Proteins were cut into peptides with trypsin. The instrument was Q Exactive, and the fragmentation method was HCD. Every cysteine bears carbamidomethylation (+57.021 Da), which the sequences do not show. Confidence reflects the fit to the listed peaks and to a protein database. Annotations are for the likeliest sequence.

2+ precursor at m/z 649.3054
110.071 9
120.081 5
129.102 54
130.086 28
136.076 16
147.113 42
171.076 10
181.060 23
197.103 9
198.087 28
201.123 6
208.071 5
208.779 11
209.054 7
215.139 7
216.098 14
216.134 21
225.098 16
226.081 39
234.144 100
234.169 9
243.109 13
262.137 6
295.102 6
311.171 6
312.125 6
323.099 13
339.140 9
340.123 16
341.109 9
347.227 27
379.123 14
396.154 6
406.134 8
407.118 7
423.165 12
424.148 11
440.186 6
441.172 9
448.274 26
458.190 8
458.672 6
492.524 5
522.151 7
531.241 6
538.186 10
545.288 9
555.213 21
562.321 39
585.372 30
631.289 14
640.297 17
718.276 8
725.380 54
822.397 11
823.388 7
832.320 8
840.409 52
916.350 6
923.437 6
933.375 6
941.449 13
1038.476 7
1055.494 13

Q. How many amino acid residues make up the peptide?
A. The peptide has 11 residues.

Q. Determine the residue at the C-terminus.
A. Lysine, symbol K.

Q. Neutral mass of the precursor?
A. The neutral mass is 1296.596 Da, from (m/z − 1.00728) × 2.

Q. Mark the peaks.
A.
234.144 y2+
129.102 y1-H2O+
725.380 y6+
840.409 y7+
147.113 y1+
226.081 b2-NH3+
562.321 y5+
198.087 int(NT-H2O)
130.086 y1-NH3+
347.227 y3+
448.274 y4+
555.213 b5-H2O+
216.134 y2-H2O+
640.297 p-H2O++
225.098 b2-H2O+
340.123 b3-NH3+
136.076 imm Y
216.098 int(NT)
243.109 b2+
1055.494 y9+
941.449 y8+
822.397 y7-H2O+
545.288 y5-NH3+
441.172 b4-NH3+
339.140 b3-H2O+
718.276 b6-H2O+
832.320 b7-H2O+
215.139 int(TL)
1038.476 y9-NH3+
823.388 y7-NH3+
923.437 y8-H2O+
933.375 b8-H2O+
440.186 b4-H2O+
201.123 int(LS)

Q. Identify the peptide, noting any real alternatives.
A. QNNTN(deam)YNTLSK
Chance of being right: 0.98

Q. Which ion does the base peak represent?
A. m/z 234.144 represents y2+, namely the last 2 residues (SK), charge 1+.